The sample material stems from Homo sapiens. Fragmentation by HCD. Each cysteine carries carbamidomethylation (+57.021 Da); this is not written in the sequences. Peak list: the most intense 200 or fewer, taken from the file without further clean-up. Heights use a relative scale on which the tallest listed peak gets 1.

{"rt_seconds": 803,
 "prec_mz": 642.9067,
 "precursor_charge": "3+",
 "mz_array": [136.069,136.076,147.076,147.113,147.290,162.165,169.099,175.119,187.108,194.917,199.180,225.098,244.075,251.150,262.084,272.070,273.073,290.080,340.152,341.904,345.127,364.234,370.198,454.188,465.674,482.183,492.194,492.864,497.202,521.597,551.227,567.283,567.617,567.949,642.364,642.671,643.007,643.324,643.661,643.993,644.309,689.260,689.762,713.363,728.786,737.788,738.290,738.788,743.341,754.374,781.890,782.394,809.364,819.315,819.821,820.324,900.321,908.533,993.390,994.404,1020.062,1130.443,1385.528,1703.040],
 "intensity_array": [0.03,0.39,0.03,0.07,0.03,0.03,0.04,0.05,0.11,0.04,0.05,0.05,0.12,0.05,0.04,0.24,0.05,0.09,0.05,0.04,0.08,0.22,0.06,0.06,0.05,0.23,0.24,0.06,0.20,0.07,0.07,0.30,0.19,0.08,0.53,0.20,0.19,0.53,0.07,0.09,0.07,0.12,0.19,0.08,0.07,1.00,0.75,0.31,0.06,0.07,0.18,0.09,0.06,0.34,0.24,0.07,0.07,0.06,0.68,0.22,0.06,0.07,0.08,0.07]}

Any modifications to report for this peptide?
No, none.

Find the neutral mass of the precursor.
1925.698 Da. Working: subtract the proton mass 1.00728 from the m/z, then multiply by 3.

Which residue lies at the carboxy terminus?
Residue: arginine (R).

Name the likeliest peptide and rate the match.
ECYPCSHPSEESCER 0.99

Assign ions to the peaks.
175.12,y1
551.23,y4
993.39,y8
497.20,y8^2+
1130.44,y9
689.26,y11^2+
737.79,y12^2+
492.19,y12^3+
819.32,y13^2+
290.08,b2
728.79,y12-18^2+
272.07,b2-18
262.08,a2
225.10,int SH
482.18,int PCSH
136.08,Imm-Y
273.07,b2-18 iso1
689.76,y11^2+ iso1
738.29,y12^2+ iso1
738.79,y12^2+ iso2
819.82,y13^2+ iso1
820.32,y13^2+ iso2